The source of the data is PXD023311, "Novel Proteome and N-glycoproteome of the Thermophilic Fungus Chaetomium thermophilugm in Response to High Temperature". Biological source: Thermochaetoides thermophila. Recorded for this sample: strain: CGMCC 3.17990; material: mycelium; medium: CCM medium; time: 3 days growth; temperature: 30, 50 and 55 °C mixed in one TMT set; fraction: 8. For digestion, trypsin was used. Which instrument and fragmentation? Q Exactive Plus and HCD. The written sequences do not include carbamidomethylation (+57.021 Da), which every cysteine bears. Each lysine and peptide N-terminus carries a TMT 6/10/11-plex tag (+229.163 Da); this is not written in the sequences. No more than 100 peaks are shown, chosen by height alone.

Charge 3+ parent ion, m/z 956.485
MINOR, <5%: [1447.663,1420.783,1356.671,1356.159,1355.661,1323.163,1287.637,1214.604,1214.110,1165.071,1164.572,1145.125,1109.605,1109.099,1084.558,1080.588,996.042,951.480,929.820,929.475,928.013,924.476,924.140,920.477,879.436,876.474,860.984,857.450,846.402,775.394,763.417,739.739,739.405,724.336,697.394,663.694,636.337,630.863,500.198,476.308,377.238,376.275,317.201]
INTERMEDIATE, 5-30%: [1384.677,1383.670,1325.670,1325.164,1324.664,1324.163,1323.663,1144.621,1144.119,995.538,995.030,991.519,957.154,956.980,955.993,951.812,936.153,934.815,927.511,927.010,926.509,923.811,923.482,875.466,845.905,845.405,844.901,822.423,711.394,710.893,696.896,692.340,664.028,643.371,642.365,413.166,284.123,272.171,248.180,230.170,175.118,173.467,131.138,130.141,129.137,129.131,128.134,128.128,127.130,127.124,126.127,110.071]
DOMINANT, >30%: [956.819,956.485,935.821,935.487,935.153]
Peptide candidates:
1. FVCWGPSKPPTEM[Oxidation]TLTEQER: highly likely
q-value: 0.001
Annotated peaks: y1 = 175.118, y6 = 775.394, y12 = 1447.663, y12^2+ = 724.336, b1 = 377.238, b2 = 476.308, b3 = 636.337, b4 = 822.423, b5 = 879.436, b8 = 1420.783, b8^2+ = 710.893, y12-CH4SO = 1383.670, y12-CH4SO^2+ = 692.340, precursor-CH4SO^3+ = 935.153, precursor^3+ = 956.485, whole tag = 230.170, tag reporter = 126.127, tag reporter = 127.124, tag reporter = 127.130, tag reporter = 128.128, tag reporter = 128.134, tag reporter = 129.131, tag reporter = 129.137, tag reporter = 130.141, tag reporter = 131.138, b8^2+ isotope = 711.394, precursor-CH4SO^3+ isotope = 935.487, precursor-CH4SO^3+ 2nd isotope = 935.821, precursor-CH4SO^3+ 3rd isotope = 936.153, precursor^3+ isotope = 956.819, precursor^3+ 2nd isotope = 957.154, y12-CH4SO isotope = 1384.677